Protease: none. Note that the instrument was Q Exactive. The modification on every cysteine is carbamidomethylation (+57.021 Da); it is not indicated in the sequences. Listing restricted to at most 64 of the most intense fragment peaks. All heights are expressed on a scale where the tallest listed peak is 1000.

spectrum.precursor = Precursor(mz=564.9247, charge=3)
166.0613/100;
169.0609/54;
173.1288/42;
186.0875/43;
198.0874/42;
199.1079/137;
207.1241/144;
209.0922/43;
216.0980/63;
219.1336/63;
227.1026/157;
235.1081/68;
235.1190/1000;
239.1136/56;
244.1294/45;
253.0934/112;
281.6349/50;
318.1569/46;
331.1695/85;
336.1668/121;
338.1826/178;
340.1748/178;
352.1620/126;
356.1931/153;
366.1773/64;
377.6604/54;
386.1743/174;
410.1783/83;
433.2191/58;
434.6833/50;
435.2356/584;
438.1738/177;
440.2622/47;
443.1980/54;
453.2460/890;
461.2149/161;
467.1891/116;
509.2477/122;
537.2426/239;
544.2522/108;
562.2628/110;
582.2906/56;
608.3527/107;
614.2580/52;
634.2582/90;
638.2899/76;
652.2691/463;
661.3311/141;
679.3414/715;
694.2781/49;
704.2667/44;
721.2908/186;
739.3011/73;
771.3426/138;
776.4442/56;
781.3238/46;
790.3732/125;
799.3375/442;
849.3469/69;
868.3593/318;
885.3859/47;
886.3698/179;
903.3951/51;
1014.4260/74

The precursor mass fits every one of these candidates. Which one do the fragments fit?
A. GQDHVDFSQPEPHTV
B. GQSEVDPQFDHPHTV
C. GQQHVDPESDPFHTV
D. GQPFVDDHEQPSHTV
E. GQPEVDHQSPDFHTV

Answer: A, GQDHVDFSQPEPHTV. Number of matched b and y ions: 13 for A, 4 for B, 3 for C, 3 for D and 3 for E.

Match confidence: high
Matched peaks: y2 +TV at 219.1336, y3 +H at 356.1931, y4 +P at 453.2460, y5 +E at 582.2906, y6 +P at 679.3414, y6 2+ at 340.1748, b2 +GQ at 186.0875, b4 +DH at 438.1738, b5 +V at 537.2426, b6 +D at 652.2691, b7 +F at 799.3375, b8 +S at 886.3698, b9 +Q at 1014.4260, y3-H2O at 338.1826, y4-H2O at 435.2356, y6-H2O at 661.3311, y6-H2O 2+ at 331.1695, y7-NH3 at 790.3732, b2-NH3 at 169.0609, b6-H2O at 634.2582, b7-H2O at 781.3238, b8-H2O at 868.3593, b8-H2O 2+ at 434.6833, a4 at 410.1783, a5 at 509.2477, a7 at 771.3426, int SQ-H2O at 198.0874, int PE-CO at 199.1079, int PH-CO at 207.1241, int PE-H2O at 209.0922, int SQ at 216.0980, int PE at 227.1026, int FS at 235.1081, int PH at 235.1190, int HT at 239.1136, int DH at 253.0934, int PHT-H2O at 318.1569, int PHT at 336.1668, int DHV at 352.1620, int PEPH at 461.2149, int DHVD at 467.1891, int PEPHT at 562.2628